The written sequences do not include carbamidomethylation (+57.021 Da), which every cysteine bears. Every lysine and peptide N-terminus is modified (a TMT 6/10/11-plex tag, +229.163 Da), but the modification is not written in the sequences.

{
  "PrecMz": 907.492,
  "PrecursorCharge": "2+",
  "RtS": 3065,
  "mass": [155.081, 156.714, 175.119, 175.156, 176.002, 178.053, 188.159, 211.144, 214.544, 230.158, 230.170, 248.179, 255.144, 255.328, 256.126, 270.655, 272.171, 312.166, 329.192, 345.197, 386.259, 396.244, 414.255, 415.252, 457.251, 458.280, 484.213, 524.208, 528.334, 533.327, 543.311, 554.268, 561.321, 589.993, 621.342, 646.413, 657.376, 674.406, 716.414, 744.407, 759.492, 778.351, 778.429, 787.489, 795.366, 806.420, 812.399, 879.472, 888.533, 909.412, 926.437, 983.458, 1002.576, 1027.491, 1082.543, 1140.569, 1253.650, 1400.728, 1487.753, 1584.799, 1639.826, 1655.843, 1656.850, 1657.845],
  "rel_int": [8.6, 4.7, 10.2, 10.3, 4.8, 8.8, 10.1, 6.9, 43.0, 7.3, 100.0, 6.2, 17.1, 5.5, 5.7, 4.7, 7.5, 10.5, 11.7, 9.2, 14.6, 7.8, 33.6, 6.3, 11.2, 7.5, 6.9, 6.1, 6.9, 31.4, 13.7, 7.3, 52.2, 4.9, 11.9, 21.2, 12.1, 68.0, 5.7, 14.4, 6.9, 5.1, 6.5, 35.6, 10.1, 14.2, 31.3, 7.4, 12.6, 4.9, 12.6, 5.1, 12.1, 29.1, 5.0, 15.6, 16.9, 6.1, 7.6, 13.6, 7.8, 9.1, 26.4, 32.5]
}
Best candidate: PSFLITNPGSNQGPR
Confidence: 0.99
Alternative assignments: none close
Calculated monoisotopic mass: 1812.9685 Da
Matched intensity: 65%
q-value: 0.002
Order not fixed by the main ion series: P8-N11
Peak annotations:
m/z 175.119: y1+
m/z 272.171: y2+
m/z 329.192: y3+
m/z 457.251: y4+
m/z 812.399: y8+
m/z 926.437: y9+
m/z 1027.491: y10+
m/z 1140.569: y11+
m/z 1253.650: y12+
m/z 1400.728: y13+
m/z 1487.753: y14+
m/z 414.255: b2+
m/z 561.321: b3+
m/z 674.406: b4+
m/z 787.489: b5+
m/z 888.533: b6+
m/z 1002.576: b7+
m/z 255.144: y2-NH3+
m/z 312.166: y3-NH3+
m/z 554.268: y5-NH3+
m/z 795.366: y8-NH3+
m/z 909.412: y9-NH3+
m/z 396.244: b2-H2O+
m/z 543.311: b3-H2O+
m/z 386.259: a2+
m/z 533.327: a3+
m/z 646.413: a4+
m/z 759.492: a5+
m/z 155.081: PG internal
m/z 484.213: PGSNQ internal
m/z 230.170: whole tag

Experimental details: The proteins underwent trypsin digestion.